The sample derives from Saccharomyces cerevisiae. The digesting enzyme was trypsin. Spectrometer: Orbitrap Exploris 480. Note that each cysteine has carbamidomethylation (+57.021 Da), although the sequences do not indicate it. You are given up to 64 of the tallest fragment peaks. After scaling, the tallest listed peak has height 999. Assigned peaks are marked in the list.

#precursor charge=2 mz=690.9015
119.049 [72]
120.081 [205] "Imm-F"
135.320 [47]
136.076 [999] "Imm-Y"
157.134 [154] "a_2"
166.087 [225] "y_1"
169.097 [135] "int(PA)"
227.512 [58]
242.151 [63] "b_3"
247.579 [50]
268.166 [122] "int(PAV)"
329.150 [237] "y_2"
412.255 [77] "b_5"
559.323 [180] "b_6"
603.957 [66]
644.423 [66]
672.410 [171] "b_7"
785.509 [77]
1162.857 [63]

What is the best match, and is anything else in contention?
1) AIGAVFILPAVYF: 99%

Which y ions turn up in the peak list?
y1 and y2.

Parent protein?
Heme A synthase COX15 (COX15, P40086), residues 175 to 187.

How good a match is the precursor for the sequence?
Compared with the calculated m/z (690.8999), the error amounts to +2.3 ppm.